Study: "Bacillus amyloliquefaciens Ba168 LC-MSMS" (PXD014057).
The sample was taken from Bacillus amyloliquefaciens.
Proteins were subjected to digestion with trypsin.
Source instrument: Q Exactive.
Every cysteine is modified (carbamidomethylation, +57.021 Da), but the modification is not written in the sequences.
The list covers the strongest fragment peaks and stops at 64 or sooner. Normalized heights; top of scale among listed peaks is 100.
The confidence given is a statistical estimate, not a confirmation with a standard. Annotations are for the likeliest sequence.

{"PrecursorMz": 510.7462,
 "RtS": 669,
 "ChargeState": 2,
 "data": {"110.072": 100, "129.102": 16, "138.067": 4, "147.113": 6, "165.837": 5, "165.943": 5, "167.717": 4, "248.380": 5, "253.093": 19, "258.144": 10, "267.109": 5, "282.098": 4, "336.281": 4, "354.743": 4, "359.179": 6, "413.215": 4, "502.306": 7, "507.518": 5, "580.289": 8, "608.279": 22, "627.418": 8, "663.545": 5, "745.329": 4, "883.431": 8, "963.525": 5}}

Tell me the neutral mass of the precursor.
Take the m/z, subtract 1.00728, multiply what remains by 2, and you get 1019.478 Da.

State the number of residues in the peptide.
8 amino acid residues.

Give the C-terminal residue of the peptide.
K (lysine).

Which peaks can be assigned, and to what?
147.113 (y1); 413.215 (y3); 883.431 (y7); 253.093 (b2); 608.279 (b5); 129.102 (y1-H2O); 258.144 (y2-H2O); 267.109 (int HE); 110.072 (imm. H)

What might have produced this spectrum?
HDQNLHEK, probability 99%

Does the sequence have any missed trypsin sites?
Zero.

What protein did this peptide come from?
Aminopeptidase (PV946_09220, A0AAP4DIY1), residues 191 to 198; number of other genes with the same peptide: 1.